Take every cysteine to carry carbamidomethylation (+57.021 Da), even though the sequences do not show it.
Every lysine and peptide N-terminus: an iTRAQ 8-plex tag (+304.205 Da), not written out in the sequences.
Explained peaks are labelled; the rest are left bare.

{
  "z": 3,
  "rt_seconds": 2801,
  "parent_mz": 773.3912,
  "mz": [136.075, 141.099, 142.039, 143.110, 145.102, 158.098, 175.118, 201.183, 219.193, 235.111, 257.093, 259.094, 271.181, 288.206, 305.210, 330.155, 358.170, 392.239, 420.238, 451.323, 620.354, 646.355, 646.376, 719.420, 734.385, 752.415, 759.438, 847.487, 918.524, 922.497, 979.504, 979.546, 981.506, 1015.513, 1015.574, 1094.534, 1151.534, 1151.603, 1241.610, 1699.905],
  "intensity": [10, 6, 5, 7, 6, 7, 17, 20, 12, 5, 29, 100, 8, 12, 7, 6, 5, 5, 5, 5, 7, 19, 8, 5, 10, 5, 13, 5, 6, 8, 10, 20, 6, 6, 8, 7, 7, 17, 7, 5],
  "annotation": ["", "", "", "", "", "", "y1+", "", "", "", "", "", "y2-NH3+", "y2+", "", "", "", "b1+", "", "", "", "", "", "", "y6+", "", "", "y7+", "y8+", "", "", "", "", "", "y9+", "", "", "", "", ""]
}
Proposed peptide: SQMTTSFTDPAISMDLLR (90%)
Mods: only the fixed ones
Formula: C92[13C]7H164N25[15N]O33S2
Matched intensity: 15%
Backbone bonds with an ion: 7 of 17
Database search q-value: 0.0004
Organism: Felis catus
Precursor neutral mass: 2317.152 Da
Order not shown by the fragments: Q2-D9, S13-L16

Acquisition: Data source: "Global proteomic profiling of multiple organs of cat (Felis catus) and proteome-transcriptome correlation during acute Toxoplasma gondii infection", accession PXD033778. The sample comes from Felis catus. Sample details: time: 7 days post-infection. Cleaved with trypsin. The measurements were made on TripleTOF 5600.